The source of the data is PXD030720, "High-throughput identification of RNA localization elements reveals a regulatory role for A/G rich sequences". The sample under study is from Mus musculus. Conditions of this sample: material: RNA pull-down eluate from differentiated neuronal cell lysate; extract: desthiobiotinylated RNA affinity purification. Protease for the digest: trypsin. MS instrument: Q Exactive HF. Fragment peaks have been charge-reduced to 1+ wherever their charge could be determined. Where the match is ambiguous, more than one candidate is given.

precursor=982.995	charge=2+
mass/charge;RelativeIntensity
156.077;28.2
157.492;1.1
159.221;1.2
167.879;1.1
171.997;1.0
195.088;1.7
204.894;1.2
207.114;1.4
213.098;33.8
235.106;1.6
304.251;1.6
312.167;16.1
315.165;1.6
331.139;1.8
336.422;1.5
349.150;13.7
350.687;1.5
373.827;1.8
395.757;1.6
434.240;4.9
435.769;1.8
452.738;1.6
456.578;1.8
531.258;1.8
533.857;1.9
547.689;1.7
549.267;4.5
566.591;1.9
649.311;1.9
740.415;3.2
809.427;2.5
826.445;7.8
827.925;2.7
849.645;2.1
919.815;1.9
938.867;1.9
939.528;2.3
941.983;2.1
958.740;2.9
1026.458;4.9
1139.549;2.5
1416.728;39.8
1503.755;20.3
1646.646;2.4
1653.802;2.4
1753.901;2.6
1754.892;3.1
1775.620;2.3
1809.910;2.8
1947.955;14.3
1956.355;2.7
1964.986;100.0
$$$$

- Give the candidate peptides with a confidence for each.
  FSNISPENHISLTNVVGH, probability 99%

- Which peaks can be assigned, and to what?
  1964.986 precursor, 1416.728 y13, 213.098 y2, 156.077 y1, 1503.755 y14, 312.167 y3, 349.150 b3, 826.445 y8, 1026.458 b9, 549.267 b5, 1809.910 b17, 1139.549 b10, 939.528 y9, 531.258 b5-H2O, 331.139 b3-H2O, 195.088 y2-H2O, 315.165 internal SNI, 235.106 b2, 207.114 a2